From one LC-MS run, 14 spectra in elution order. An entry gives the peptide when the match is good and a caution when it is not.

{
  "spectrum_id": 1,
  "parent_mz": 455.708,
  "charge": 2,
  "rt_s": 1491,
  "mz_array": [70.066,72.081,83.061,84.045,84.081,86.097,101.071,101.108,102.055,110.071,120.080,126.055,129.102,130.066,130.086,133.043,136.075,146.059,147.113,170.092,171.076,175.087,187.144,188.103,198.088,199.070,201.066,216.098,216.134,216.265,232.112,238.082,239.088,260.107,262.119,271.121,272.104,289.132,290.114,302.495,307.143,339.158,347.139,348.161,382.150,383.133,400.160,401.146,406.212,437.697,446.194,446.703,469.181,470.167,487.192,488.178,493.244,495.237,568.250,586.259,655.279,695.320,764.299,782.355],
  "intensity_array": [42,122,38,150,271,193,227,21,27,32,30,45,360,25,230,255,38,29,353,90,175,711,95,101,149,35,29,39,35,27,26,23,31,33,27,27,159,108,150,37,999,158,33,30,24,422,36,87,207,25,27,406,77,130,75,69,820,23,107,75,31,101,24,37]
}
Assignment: QSW(ox)SVC(cam)K [0.90]
Formula: C38H59N11O13S
Labelled peaks: y1 at 147.113, y2 at 307.143, y3 at 406.212, y4 at 493.244, y5 at 695.320, y5²⁺ at 348.161, y6 at 782.355, b2 at 216.098, b6 at 764.299, y1-H2O at 129.102, y1-NH3 at 130.086, y2-H2O at 289.132, y2-NH3 at 290.114, y5-H2O²⁺ at 339.158, b2-H2O at 198.088, b2-NH3 at 199.070, b3-H2O at 400.160, b3-NH3 at 401.146, b4-H2O at 487.192, b4-NH3 at 488.178, b5-H2O at 586.259, a1 at 101.071, a2 at 188.103, precursor-H2O²⁺ at 446.703, VC(cam)-CO internal at 232.112, VC(cam) internal at 260.107, SVC(cam) internal at 347.139, imm V at 72.081, imm Q-NH3 at 84.045, imm K-NH3 at 84.081, imm K at 101.108, imm C(cam) at 133.043

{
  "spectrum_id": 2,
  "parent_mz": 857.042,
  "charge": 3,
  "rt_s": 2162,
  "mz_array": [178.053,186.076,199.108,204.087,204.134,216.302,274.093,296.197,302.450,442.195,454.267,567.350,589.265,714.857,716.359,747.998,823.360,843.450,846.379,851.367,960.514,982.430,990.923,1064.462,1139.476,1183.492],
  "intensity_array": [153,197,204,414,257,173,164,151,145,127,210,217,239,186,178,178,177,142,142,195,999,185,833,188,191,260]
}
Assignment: TPENFPC(cam)KN(deam)LDENYC(cam)RNPDGK [0.50]; or TPENFPC(cam)KNLDEN(deam)YC(cam)RNPDGK [0.15]; or TPENFPC(cam)KNLDENYC(cam)RN(deam)PDGK [0.15]; or none of these [0.20]
The peaks do not settle the modification site.
Labelled peaks for the first candidate: y2 at 204.134, y7 at 846.379, y16²⁺ at 990.923, y17²⁺ at 1064.462, y20³⁺ at 823.360, b2 at 199.108, b4 at 442.195, b5 at 589.265, b19²⁺ at 1183.492, y16-NH3²⁺ at 982.430, precursor-NH3³⁺ at 851.367

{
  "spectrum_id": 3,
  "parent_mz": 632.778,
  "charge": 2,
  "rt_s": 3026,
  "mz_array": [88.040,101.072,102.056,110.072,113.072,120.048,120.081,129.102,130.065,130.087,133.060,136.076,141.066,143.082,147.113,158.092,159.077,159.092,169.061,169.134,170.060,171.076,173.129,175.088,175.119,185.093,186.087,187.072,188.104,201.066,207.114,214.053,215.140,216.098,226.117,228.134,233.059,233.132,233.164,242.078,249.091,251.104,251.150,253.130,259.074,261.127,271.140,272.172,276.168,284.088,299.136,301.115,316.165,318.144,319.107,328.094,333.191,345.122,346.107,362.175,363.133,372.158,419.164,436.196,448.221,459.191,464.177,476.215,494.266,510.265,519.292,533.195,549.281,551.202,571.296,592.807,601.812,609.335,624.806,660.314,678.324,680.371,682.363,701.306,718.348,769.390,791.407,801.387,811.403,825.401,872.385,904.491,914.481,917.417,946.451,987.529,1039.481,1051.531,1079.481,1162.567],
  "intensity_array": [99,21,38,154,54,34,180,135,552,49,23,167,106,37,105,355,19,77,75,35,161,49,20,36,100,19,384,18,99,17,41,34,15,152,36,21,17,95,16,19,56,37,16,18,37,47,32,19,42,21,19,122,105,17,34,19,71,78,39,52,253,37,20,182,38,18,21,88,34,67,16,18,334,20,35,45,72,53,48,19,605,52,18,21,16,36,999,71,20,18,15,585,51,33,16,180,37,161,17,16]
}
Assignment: unidentified

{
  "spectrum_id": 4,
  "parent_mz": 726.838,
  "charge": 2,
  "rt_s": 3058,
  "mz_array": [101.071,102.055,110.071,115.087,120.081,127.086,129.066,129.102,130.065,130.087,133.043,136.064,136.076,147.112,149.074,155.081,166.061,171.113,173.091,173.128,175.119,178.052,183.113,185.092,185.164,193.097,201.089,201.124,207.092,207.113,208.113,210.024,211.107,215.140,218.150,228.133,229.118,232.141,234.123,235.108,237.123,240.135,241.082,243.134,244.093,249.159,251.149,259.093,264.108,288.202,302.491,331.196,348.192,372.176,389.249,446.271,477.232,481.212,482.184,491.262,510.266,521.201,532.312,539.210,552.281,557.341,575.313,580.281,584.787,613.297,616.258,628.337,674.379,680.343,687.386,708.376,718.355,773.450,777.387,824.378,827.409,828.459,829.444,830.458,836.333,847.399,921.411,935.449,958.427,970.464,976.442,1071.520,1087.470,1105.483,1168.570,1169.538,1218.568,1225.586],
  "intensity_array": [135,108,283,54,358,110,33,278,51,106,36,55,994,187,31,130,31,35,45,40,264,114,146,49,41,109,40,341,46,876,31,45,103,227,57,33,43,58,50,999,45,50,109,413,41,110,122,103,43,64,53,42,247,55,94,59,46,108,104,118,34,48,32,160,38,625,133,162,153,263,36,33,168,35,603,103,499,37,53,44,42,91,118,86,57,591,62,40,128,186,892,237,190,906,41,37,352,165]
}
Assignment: unidentified

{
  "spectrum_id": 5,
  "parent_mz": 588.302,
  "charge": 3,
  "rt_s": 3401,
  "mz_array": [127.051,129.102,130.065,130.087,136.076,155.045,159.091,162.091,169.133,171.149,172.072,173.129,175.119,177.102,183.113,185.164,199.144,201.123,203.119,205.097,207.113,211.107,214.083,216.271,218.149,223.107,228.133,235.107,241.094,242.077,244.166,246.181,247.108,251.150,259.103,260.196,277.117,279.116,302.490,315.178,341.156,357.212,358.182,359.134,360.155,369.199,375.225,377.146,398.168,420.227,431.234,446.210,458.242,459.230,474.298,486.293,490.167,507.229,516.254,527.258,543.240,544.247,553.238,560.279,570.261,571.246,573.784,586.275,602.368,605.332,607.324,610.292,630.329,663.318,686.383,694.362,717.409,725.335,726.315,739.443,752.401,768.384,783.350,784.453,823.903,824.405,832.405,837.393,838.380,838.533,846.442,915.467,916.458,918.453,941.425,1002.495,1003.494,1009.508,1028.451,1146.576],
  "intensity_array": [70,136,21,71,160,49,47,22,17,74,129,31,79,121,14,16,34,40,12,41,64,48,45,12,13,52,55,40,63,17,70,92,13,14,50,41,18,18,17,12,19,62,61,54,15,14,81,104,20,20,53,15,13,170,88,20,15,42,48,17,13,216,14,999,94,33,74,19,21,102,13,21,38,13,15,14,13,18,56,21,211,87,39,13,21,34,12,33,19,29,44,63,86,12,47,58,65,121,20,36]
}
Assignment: VQFELHYQ(deam)EVKWR [0.98]
Formula: C83H119N21O22
Labelled peaks: y1 at 175.119, y5 at 717.409, y6 at 846.442, y7 at 1009.508, y8 at 1146.576, y8²⁺ at 573.784, y9²⁺ at 630.329, y11²⁺ at 768.384, y12²⁺ at 832.405, b2 at 228.133, b7²⁺ at 459.230, y12-NH3²⁺ at 823.903, b2-NH3 at 211.107, b3-NH3 at 358.182, imm Y at 136.076, imm W at 159.091, y12-NH3²⁺+i at 824.405

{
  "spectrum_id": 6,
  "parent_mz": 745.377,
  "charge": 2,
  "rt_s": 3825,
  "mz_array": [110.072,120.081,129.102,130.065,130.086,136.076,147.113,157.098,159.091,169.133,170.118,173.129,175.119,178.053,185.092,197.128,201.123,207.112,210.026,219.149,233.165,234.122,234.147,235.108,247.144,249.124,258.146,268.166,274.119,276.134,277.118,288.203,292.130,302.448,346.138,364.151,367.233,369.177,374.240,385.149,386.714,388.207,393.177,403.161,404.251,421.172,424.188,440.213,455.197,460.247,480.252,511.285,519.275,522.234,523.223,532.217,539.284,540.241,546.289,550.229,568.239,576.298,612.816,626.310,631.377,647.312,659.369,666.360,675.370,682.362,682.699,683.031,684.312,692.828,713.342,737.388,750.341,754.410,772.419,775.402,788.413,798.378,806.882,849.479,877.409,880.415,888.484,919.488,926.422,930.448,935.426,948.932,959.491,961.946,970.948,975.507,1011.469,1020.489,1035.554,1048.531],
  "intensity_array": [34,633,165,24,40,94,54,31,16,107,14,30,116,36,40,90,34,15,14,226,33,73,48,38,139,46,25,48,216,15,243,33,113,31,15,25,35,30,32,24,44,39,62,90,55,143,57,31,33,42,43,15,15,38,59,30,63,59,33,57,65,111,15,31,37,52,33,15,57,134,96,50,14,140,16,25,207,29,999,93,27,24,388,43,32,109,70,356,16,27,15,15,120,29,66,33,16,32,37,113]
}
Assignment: not identified

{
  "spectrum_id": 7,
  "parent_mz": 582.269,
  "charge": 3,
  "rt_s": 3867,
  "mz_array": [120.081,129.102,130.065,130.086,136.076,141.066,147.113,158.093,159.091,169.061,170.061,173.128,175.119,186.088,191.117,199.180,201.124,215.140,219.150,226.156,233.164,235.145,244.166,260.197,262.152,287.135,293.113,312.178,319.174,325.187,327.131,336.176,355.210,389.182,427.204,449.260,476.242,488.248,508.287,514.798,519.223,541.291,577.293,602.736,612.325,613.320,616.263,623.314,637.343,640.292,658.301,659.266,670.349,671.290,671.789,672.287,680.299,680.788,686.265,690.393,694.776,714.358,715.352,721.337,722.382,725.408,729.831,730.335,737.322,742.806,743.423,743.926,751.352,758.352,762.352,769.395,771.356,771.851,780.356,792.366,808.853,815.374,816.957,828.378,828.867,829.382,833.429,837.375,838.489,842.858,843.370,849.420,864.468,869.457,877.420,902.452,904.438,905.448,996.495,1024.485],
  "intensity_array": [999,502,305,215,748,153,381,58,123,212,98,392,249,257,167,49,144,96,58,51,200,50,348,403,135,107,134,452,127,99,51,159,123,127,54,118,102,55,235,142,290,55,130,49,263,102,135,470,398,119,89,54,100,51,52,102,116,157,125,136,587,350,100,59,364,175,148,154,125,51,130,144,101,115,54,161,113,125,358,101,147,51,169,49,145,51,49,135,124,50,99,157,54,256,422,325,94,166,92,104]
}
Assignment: ANTVQEATFQMELPK + a potassium ion in place of a proton (+37.956 Da) (site open) [0.90]
Labelled peaks: y1 at 147.113, y2 at 244.166, y10²⁺ at 616.263, y11²⁺ at 680.299, y12²⁺ at 729.831, y13²⁺ at 780.356, y14²⁺ at 837.375, b2 at 186.088, b3 at 287.135, b8 at 815.374, y1-H2O at 129.102, y1-NH3 at 130.086, y11-H2O²⁺ at 671.290, y11-NH3²⁺ at 671.789, y12-NH3²⁺ at 721.337, y13-H2O²⁺ at 771.356, y13-NH3²⁺ at 771.851, y14-H2O²⁺ at 828.378, y14-NH3²⁺ at 828.867, b2-NH3 at 169.061, a2 at 158.093, imm F at 120.081, y12²⁺+i at 730.335

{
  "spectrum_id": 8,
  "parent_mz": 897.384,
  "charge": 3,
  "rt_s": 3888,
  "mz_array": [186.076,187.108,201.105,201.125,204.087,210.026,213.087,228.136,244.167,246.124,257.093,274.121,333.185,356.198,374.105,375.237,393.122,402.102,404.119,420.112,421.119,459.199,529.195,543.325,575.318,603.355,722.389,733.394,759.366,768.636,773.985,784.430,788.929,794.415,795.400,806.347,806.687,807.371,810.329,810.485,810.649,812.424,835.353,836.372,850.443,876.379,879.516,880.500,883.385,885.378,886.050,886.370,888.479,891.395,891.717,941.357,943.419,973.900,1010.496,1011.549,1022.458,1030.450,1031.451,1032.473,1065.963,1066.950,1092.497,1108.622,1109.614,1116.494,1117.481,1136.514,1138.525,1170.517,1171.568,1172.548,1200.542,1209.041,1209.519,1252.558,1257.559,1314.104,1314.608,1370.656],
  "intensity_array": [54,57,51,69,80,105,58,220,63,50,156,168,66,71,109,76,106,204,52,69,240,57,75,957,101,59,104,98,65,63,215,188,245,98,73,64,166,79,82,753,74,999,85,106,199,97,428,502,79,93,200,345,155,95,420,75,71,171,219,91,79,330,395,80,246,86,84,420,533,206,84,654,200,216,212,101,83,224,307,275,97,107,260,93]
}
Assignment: WSGQTAIC(cam)DNGAGYC(cam)SNPGIPIGTR, carrying a calcium ion in place of two protons (+37.947 Da) at an undetermined site [0.40]; or none of these [0.60]
Labelled peaks: y3 at 333.185, y5 at 543.325, y8 at 810.485, y10 at 1011.549, y11 at 1171.568, y18²⁺ at 973.900, y19²⁺ at 1030.450, y20²⁺ at 1065.963, y21²⁺ at 1116.494, y23²⁺ at 1209.041, y24²⁺ at 1252.558, b2 at 274.121, b4 at 459.199, y17-NH3²⁺ at 885.378, b8-H2O at 886.370, a2 at 246.124, precursor-H2O³⁺ at 891.395, precursor-NH3³⁺ at 891.717

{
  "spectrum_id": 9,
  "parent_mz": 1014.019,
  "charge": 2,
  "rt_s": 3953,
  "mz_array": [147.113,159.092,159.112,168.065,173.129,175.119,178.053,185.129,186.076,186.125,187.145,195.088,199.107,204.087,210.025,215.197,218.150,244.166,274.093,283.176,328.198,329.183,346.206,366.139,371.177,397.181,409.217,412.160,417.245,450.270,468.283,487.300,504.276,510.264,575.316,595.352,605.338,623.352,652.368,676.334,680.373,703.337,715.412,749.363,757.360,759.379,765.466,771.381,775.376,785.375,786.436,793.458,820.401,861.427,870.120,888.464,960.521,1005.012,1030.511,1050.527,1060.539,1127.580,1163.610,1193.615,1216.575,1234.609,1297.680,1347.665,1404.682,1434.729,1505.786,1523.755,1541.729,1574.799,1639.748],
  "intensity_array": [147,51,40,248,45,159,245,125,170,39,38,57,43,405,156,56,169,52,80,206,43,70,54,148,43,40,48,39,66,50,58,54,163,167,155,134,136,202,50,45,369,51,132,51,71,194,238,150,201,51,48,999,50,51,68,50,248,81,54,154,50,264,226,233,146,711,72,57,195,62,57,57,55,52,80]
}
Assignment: LAVTTHGLPC(cam)LAW(diox)ASAQAK [0.85]; or none of these [0.15]
Formula: C89H143N25O27S
Labelled peaks: y1 at 147.113, y2 at 218.150, y3 at 346.206, y4 at 417.245, y5 at 504.276, y6 at 575.316, y11 at 1234.609, y12 at 1347.665, y13 at 1404.682, y14 at 1541.729, y14²⁺ at 771.381, b2 at 185.129, b6 at 623.352, b7 at 680.373, b8 at 793.458, b10 at 1050.527, b11 at 1163.610, b14 at 1523.755, y3-H2O at 328.198, y3-NH3 at 329.183, y7-H2O at 775.376, y11-H2O at 1216.575, b5-H2O at 468.283, b6-H2O at 605.338, b13-H2O at 1434.729, b14-H2O at 1505.786, a6 at 595.352, a8 at 765.466, precursor-H2O²⁺ at 1005.012, HG internal at 195.088, LPC(cam) internal at 371.177, TTHG internal at 397.181, THGL internal at 409.217, imm W at 159.092

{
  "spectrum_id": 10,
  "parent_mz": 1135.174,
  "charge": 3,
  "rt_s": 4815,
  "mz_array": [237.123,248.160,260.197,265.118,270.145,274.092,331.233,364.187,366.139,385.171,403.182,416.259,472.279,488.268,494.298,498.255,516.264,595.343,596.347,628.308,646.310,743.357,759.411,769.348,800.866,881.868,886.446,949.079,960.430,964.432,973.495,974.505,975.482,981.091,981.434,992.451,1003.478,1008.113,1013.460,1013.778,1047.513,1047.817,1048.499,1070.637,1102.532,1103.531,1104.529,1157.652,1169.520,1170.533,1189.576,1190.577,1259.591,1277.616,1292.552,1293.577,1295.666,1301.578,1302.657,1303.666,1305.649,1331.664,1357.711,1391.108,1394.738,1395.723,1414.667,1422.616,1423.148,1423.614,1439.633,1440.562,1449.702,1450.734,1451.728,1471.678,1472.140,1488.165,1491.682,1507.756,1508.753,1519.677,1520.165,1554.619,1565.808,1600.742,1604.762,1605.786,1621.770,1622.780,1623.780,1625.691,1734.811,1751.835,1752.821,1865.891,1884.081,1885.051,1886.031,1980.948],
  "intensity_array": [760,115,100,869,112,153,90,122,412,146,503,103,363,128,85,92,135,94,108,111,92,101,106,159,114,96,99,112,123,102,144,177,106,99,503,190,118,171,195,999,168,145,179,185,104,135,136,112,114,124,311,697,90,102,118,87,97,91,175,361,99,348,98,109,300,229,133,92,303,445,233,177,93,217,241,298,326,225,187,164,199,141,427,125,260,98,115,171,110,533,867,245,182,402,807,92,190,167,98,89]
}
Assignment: TYVPPPFSQDLFTFHADM(ox)C(cam)Q(deam)SQNEELQR as its M+1 isotope [0.75]; or none of these [0.25]
Labelled peaks: y3 at 416.259, y8 at 1003.478, y10 at 1292.552, y12 at 1554.619, y14²⁺ at 881.868, y25²⁺ at 1520.165, y25³⁺ at 1013.778, b2 at 265.118, b3 at 364.187, y25-CH4SO²⁺ at 1488.165, b14-H2O at 1622.780, b14-NH3 at 1623.780, a2 at 237.123

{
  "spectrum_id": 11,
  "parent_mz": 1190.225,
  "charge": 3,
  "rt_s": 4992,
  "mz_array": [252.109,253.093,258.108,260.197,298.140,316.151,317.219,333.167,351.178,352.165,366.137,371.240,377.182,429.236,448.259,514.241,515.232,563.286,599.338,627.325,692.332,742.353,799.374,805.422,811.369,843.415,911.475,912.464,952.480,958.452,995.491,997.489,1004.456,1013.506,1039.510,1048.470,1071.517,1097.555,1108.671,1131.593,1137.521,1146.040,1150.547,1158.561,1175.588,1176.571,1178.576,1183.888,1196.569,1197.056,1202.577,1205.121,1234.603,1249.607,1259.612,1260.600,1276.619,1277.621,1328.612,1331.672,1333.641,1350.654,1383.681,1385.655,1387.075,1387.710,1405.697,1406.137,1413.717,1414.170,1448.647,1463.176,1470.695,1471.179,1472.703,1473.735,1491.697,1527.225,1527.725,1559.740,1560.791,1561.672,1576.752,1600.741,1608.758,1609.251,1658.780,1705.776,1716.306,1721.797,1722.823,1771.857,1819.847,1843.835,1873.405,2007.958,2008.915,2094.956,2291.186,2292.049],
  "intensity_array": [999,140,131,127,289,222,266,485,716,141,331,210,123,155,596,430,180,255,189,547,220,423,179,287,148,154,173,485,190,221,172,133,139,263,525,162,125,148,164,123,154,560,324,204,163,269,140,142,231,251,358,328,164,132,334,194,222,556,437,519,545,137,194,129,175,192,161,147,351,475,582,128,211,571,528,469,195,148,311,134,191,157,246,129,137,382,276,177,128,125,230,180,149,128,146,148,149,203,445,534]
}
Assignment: HNVYIN(deam)GITYTPVSSTN(deam)EKDMYSFLEDMGLK [0.99]
Formula: C158H238N36O54S2
Labelled peaks: y2 at 260.197, y3 at 317.219, y4 at 448.259, y5 at 563.286, y6 at 692.332, y7 at 805.422, y8 at 952.480, y9 at 1039.510, y10 at 1202.577, y11 at 1333.641, y12 at 1448.647, y13 at 1576.752, y14 at 1705.776, y17 at 2008.915, y18²⁺ at 1048.470, y20 at 2292.049, y21²⁺ at 1197.056, y24²⁺ at 1385.655, y25²⁺ at 1414.170, y30²⁺ at 1716.306, b2 at 252.109, b3 at 351.178, b4 at 514.241, b5 at 627.325, b6 at 742.353, b7 at 799.374, b8 at 912.464, b9 at 1013.506, b10 at 1176.571, b11 at 1277.621, b13 at 1473.735, b14 at 1560.791, y13-NH3 at 1559.740, y20-H2O²⁺ at 1137.521, y26-NH3²⁺ at 1463.176, y28-H2O²⁺ at 1600.741, b3-H2O at 333.167, b9-H2O at 995.491, b10-H2O at 1158.561, b11-H2O at 1259.612, b11-NH3 at 1260.600, NVY internal at 377.182

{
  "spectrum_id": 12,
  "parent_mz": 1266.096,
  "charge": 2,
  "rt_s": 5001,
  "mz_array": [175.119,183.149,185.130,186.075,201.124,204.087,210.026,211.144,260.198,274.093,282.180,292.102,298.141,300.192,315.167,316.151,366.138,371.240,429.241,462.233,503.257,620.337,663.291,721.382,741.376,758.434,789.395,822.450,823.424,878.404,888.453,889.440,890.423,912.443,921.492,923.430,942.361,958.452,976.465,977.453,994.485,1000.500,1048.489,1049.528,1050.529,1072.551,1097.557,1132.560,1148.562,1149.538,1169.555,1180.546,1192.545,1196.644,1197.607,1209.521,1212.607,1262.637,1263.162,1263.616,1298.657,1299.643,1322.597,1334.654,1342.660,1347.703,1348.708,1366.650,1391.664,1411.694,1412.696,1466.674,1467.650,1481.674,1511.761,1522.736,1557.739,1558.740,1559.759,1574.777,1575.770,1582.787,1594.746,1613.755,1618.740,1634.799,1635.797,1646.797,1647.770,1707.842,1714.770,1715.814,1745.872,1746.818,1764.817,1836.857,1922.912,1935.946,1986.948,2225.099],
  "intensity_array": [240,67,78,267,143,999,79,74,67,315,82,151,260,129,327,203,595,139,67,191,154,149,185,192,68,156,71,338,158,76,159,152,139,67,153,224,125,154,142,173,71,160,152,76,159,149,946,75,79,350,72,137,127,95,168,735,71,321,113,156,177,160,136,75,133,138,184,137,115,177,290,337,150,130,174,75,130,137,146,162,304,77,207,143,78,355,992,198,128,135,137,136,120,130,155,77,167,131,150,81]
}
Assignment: VVTFC(cam)DYAYNTFQ(deam)VTTGGM(ox)VLK [0.90]
Formula: C114H171N25O36S2
Labelled peaks: y2 at 260.198, y6 at 620.337, y7 at 721.382, y8 at 822.450, y9 at 921.492, y10 at 1050.529, y11 at 1197.607, y12 at 1298.657, y13 at 1412.696, y14 at 1575.770, y15 at 1646.797, b3 at 300.192, y8-CH4SO at 758.434, y13-CH4SO at 1348.708, y14-CH4SO at 1511.761, y14-H2O at 1557.739, y14-NH3 at 1558.740, b3-H2O at 282.180, b4-H2O at 429.241

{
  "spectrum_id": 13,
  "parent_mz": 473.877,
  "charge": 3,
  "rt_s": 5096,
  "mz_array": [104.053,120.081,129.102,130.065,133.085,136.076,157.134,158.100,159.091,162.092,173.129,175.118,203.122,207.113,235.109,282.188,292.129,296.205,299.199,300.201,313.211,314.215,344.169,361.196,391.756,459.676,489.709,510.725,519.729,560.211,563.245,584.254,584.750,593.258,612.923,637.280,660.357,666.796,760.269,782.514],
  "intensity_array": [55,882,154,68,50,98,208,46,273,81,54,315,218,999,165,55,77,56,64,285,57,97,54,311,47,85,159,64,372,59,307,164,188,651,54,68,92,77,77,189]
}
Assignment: SFFPENWLWR with a calcium ion in place of two protons (+37.947 Da) (unlocalised) [0.90]
Labelled peaks: y1 at 175.118, y2 at 361.196, y4 at 660.357, y7²⁺ at 519.729, y8²⁺ at 593.258, y9²⁺ at 666.796, b2 at 235.109, b6 at 760.269, y2-NH3 at 344.169, y7-H2O²⁺ at 510.725, y8-H2O²⁺ at 584.254, y8-NH3²⁺ at 584.750, a2 at 207.113, imm F at 120.081, imm W at 159.091

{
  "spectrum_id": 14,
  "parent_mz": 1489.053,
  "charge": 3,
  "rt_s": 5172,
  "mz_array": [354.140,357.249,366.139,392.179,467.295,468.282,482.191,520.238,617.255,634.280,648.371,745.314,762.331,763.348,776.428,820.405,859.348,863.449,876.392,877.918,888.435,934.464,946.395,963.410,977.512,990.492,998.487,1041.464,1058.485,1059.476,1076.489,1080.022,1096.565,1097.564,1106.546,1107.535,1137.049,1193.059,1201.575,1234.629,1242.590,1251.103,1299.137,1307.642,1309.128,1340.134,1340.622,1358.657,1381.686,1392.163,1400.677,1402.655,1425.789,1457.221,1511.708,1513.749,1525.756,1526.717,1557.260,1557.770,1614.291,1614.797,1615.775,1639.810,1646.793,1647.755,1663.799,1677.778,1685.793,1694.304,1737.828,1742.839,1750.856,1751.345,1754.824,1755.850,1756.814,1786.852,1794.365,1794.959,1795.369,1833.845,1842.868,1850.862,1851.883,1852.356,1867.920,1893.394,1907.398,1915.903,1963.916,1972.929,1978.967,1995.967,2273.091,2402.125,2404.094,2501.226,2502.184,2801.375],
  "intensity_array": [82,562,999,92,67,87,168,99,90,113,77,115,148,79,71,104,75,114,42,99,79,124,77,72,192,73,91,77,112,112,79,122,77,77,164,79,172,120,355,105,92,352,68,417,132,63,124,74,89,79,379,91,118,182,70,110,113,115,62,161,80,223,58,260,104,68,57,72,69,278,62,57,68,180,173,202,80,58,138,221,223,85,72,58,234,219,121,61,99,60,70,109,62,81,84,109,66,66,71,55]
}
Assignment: YVEQNQNSIC(cam)N(deam)SLLWLVENYQLDNGSFKENSQYQPIK as its M+1 isotope [0.45]; or YVEQNQNSIC(cam)NSLLWLVENYQLDNGSFKENSQYQPIK as its M+2 isotope [0.45]
Either deamidation, or the instrument picked a heavier isotope.
Labelled peaks for the first candidate: y3 at 357.249, y5 at 648.371, y6 at 776.428, y7 at 863.449, y8 at 977.512, y9 at 1106.546, y10 at 1234.629, y11 at 1381.686, y13 at 1525.756, y14 at 1639.810, y14²⁺ at 820.405, y15 at 1754.824, y15²⁺ at 877.918, y16 at 1867.920, y16²⁺ at 934.464, y17 at 1995.967, y17²⁺ at 998.487, y18²⁺ at 1080.022, y19 at 2273.091, y19²⁺ at 1137.049, y20 at 2402.125, y20²⁺ at 1201.575, y21 at 2501.226, y21²⁺ at 1251.103, y22²⁺ at 1307.642, y23²⁺ at 1400.677, y24²⁺ at 1457.221, y25²⁺ at 1513.749, y26²⁺ at 1557.260, y27²⁺ at 1614.797, y29²⁺ at 1751.345, y31²⁺ at 1851.883, y32²⁺ at 1915.903, y33²⁺ at 1972.929, b3 at 392.179, b4 at 520.238, b5 at 634.280, b6 at 762.331, b7 at 876.392, b8 at 963.410, b9 at 1076.489, b15 at 1850.862, b16 at 1963.916, y4-H2O at 467.295, y4-NH3 at 468.282, y15-NH3 at 1737.828, y17-NH3 at 1978.967, y20-NH3²⁺ at 1193.059, y21-NH3²⁺ at 1242.590, y22-NH3²⁺ at 1299.137, y23-NH3²⁺ at 1392.163, y28-H2O²⁺ at 1685.793, y29-NH3²⁺ at 1742.839, y31-H2O²⁺ at 1842.868, y32-NH3²⁺ at 1907.398, b5-NH3 at 617.255, b6-NH3 at 745.314, b7-NH3 at 859.348, b8-NH3 at 946.395, b9-H2O at 1058.485, b9-NH3 at 1059.476, b14-NH3 at 1647.755, y26²⁺+i at 1557.770

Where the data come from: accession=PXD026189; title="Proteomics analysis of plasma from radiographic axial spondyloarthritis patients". The sample comes from Homo sapiens. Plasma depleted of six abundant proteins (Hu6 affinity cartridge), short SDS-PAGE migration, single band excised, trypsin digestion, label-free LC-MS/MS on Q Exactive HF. Sample details: material: depleted plasma; treatment: adalimumab; clinical group: axial spondyloarthritis, non-responder. Peptides were generated by digestion with trypsin. Acquisition instrument: Q Exactive HF.